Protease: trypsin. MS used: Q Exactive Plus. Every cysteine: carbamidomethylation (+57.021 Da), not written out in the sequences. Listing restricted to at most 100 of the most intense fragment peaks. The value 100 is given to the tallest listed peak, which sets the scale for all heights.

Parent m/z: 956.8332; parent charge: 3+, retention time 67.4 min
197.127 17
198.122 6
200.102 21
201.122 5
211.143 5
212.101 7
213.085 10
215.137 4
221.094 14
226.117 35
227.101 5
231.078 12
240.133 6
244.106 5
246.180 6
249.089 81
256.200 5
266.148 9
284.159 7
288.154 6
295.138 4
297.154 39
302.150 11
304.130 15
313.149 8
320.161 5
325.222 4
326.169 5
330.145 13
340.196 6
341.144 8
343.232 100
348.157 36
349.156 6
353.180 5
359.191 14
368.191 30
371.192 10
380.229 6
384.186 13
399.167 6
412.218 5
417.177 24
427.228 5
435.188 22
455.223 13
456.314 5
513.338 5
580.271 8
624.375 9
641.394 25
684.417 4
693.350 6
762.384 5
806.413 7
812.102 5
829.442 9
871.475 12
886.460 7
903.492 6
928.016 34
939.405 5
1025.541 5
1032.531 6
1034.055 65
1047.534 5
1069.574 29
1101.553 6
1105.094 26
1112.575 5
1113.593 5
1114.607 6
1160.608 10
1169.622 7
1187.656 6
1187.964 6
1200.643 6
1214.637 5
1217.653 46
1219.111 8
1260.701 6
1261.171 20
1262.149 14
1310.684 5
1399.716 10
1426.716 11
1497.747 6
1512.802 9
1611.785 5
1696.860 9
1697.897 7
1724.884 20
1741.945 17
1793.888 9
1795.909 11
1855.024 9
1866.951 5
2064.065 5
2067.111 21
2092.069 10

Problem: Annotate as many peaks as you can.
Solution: y2 (246.180) | y3 (343.232) | y4 (456.314) | y5 (513.338) | y6 (641.394) | y8 (903.492) | y9 (1032.531) | y15 (1741.945) | y15^2 (871.475) | y16 (1855.024) | y16^2 (928.016) | y18 (2067.111) | y18^2 (1034.055) | y19^2 (1069.574) | y20^2 (1105.094) | y22^2 (1217.653) | y23^2 (1261.171) | y24^2 (1310.684) | b2 (249.089) | b3 (348.157) | b4 (435.188) | y3-H2O (325.222) | y6-NH3 (624.375) | y8-NH3 (886.460) | y18-NH3^2 (1025.541) | y21-NH3^2 (1160.608) | b2-H2O (231.078) | b3-CH4SO (284.159) | b3-H2O (330.145) | b4-CH4SO (371.192) | b4-H2O (417.177) | a2 (221.094) | a3 (320.161) | int(PV) (197.127) | int(PQ-CO) (198.122) | int(QA) (200.102) | int(TV) (201.122) | int(LP) (211.143) | int(PD) (213.085) | int(TI) (215.137) | int(PQ) (226.117) | int(PE) (227.101) | int(AAP) (240.133) | int(TVS) (288.154) | int(SPQ-H2O) (295.138) | int(PQA) (297.154) | int(SPQ) (313.149) | int(PDL) (326.169) | int(PQAA) (368.191) | int(SPQA) (384.186) | int(VSPQ) (412.218) | int(PQAAPD) (580.271)

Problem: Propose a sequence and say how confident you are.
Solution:
1) M(ox)TVSPQAAPDLPETIRIEFDQGLPVK (confidence 99%)

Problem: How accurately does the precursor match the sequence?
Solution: Since the calculated m/z is 956.8319, the error works out to +1.3 ppm.